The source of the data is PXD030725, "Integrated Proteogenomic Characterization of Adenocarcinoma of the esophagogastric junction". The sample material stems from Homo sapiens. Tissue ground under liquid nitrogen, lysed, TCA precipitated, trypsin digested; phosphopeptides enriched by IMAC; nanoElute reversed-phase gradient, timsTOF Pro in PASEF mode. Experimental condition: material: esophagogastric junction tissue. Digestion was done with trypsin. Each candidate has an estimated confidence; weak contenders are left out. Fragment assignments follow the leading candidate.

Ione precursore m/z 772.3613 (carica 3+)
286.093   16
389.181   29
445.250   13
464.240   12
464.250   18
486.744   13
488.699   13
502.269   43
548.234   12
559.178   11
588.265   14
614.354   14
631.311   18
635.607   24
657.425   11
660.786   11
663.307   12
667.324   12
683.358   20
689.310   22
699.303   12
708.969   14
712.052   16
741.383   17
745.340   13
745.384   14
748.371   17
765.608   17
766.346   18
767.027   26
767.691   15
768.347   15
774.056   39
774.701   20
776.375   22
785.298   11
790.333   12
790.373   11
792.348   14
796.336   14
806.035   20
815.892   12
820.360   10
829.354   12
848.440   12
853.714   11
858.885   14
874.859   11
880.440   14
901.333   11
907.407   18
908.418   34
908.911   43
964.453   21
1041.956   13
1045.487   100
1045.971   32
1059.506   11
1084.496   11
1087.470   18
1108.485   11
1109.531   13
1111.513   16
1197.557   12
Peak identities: 389.181 = b3, 464.250 = y4, 502.269 = b4, 631.311 = b11 2+, 663.307 = int. PLDEAH, 766.346 = parent-H2O 3+, 858.885 = y16 2+, 907.407 = y17 2+, 1045.487 = y19 2+, 1109.531 = y20 2+
Suggested sequence: PQYLPLDEAHPTGGC(+57.02)TNPYGK
P(correct): 75%
Close rivals: something unlisted - 25%
Neutral mass: 2314.062 Da